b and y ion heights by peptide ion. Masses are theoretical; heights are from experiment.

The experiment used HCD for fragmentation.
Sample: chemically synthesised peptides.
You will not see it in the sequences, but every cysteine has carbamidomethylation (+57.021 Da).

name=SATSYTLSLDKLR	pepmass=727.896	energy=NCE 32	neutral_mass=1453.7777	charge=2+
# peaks
159.0764 | 48 b2
175.1190 | 22 y1
260.1241 | 28 b3
288.2030 | 9 y2
347.1561 | 9 b4
366.2242 | 3 y6^2
416.2980 | 51 y3
422.7662 | 5 y7^2
473.2900 | 15 y8^2
510.2195 | 4 b5
531.3250 | 21 y4
554.8217 | 21 y9^2
598.3377 | 27 y10^2
611.2672 | 4 b6
644.4090 | 24 y5
648.8615 | 36 y11^2
684.3801 | 6 y12^2
724.3512 | 1 b7
731.4410 | 94 y6
811.3832 | 1 b8
844.5251 | 65 y7
945.5728 | 100 y8
1039.4943 | 1 b10
1108.6361 | 41 y9
1195.6681 | 35 y10
1280.6732 | 2 b12
1296.7158 | 12 y11
1367.7529 | 1 y12
//

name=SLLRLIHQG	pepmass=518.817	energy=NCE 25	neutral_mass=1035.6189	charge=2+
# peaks
201.1234 | 8 b2
204.0979 | 47 y2
314.2074 | 1 b3
341.1568 | 32 y3
417.2714 | 33 b7^2
418.7587 | 4 y7^2
454.2408 | 3 y4
470.3085 | 5 b4
475.3007 | 2 y8^2
481.3007 | 100 b8^2
567.3250 | 3 y5
583.3926 | 6 b5
696.4767 | 43 b6
723.4260 | 3 y6
833.5356 | 85 b7
836.5101 | 8 y7
//

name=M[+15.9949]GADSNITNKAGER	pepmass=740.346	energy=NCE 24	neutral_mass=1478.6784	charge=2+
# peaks
175.1190 | 25 y1
205.0641 | 25 b2
276.1013 | 21 b3
361.1830 | 28 y3
391.1282 | 82 b4
432.2201 | 82 y4
545.2860 | 66 y10^2
638.3180 | 26 y12^2
705.2872 | 34 b7
775.4057 | 100 y7
888.4897 | 18 y8
1002.5327 | 27 y9
1089.5647 | 89 y10
1204.5917 | 21 y11
//

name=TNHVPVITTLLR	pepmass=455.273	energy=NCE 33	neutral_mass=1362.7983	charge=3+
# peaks
175.1190 | 21 y1
216.0979 | 3 b2
275.1426 | 12 b5^2
288.2030 | 9 y2
353.1568 | 33 b3
401.2871 | 16 y3
452.2252 | 64 b4
502.3347 | 49 y4
549.2780 | 18 b5
603.3824 | 100 y5
648.3464 | 30 b6
716.4665 | 22 y6
//

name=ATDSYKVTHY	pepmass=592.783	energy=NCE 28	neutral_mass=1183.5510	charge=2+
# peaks
173.0921 | 49 b2
182.0812 | 16 y1
288.1190 | 14 b3
319.1401 | 52 y2
324.1792 | 1 y5^2
375.1510 | 20 b4
405.7109 | 3 y6^2
420.1878 | 31 y3
433.7163 | 1 b8^2
449.2269 | 39 y7^2
502.2458 | 95 b9^2
506.7404 | 86 y8^2
519.2562 | 32 y4
538.2144 | 9 b5
557.2642 | 100 y9^2
647.3511 | 55 y5
666.3093 | 5 b6
765.3777 | 17 b7
810.4145 | 36 y6
866.4254 | 50 b8
897.4465 | 41 y7
1003.4843 | 14 b9
1012.4734 | 78 y8
1113.5211 | 5 y9
//

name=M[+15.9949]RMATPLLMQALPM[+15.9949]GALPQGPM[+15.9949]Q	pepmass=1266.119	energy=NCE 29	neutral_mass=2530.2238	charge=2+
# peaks
147.0764 | 8 y1
391.1646 | 16 y3
448.1860 | 22 y4
506.2214 | 4 b4
607.2690 | 8 b5
673.2974 | 100 y6
786.3815 | 9 y7
857.4186 | 8 y8
914.4400 | 5 y9
930.4899 | 6 b8
1158.5282 | 31 y11
1260.6261 | 8 b11
1373.7102 | 38 b12
1858.9410 | 31 b17
//

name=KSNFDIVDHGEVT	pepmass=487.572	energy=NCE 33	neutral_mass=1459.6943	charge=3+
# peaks
110.0706 | 22 H immonium
120.0655 | 100 y1
219.1339 | 5 y2
330.1772 | 3 b3
477.2456 | 4 b4
528.7591 | 14 b9^2
557.2698 | 27 b10^2
592.2725 | 19 b5
621.7911 | 51 b11^2
671.3253 | 3 b12^2
705.3566 | 6 b6
919.4520 | 12 b8
//